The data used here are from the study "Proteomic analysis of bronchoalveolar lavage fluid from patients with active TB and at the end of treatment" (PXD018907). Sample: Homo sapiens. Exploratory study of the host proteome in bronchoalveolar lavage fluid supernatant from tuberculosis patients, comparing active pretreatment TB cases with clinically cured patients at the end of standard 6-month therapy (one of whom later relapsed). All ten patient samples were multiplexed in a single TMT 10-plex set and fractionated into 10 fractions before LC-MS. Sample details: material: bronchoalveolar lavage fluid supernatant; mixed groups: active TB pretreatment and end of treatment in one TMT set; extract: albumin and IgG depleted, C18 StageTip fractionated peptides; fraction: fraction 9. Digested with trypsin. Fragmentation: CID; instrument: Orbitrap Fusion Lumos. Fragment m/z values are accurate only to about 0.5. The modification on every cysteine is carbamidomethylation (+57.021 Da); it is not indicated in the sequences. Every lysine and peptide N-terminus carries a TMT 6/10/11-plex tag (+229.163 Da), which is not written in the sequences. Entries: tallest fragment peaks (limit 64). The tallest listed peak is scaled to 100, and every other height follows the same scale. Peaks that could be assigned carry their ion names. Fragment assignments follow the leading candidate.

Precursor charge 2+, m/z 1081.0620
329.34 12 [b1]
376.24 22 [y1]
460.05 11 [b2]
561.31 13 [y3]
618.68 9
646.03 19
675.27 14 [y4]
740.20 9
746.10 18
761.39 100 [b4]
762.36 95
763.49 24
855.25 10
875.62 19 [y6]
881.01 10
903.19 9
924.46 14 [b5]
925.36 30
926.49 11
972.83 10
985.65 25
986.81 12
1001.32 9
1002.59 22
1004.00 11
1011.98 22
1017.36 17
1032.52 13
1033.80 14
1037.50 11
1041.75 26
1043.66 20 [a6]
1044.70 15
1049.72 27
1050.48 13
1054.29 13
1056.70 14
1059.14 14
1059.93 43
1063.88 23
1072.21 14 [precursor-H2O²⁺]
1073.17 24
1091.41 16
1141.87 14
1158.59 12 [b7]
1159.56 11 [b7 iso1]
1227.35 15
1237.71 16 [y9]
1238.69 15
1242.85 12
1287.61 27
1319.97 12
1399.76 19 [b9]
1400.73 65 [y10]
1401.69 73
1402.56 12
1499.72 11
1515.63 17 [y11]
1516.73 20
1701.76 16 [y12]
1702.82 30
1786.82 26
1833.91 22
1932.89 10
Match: VMWDYFSQLSNNAK
Conf.: 99%
Modified residues: only the fixed ones
Formula: C93[13C]8H151N21[15N]2O27S
Theoretical neutral mass: 2160.1080 Da
Mass error: +0.7 ppm
Matched intensity: 30%
Bonds covered: 11 of 13
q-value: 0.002
Source protein: Apolipoprotein A-IV (APOA4, P06727)
Residues: 30-43
Species: Homo sapiens
Observed mass: 2160.109 Da
Termini: one end was not made by the enzyme
Residues whose order the peaks leave open: F6-S7, N12-A13